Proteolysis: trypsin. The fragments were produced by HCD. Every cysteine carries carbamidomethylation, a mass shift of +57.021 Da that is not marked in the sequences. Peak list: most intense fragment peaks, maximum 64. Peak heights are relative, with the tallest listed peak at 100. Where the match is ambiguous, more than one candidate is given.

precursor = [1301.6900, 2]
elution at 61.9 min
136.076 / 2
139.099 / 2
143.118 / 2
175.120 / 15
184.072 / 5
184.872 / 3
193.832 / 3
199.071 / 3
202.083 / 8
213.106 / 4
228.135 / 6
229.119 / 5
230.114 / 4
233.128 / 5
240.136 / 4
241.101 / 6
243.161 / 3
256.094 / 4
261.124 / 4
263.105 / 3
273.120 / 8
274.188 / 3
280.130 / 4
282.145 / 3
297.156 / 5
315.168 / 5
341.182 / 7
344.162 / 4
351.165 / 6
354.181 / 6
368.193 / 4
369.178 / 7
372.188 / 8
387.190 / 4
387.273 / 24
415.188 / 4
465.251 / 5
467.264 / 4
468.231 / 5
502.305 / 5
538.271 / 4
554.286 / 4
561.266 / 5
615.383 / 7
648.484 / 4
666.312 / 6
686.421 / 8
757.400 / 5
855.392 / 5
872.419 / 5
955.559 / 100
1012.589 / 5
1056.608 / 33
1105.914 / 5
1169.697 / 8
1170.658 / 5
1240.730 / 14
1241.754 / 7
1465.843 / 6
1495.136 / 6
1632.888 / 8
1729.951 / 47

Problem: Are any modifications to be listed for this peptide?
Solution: Modifications to report: none.

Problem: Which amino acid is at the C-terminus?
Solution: Arginine (R).

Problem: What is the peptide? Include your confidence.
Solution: LNSAVECVPYTQALTPATALDLVR
Confidence: 99%

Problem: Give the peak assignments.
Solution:
955.559: y9+
1729.951: y16+
1056.608: y10+
387.273: y3+
175.120: y1+
1240.730: y12+
372.188: internal-NSAV
1169.697: y11+
202.083: internal-NS
273.120: internal-NSA
686.421: y6+
1632.888: y15+
615.383: y5+
341.182: internal-PATA
369.178: b4-NH3+
228.135: b2+
229.119: internal-VE
233.128: internal-PY-CO
297.156: b3-H2O+
315.168: b3+
502.305: y4+
184.072: internal-NS-H2O
561.266: internal-PYTQA
368.193: b4-H2O+
387.190: internal-SAVE
261.124: internal-PY
230.114: internal-TQ
467.264: b5-H2O+
274.188: y2+
136.076: Imm-Y

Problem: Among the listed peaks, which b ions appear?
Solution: b2 and b3.

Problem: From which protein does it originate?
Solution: Adenylyltransferase and sulfurtransferase MOCS3 (MOCS3, O95396), residues 148 to 171.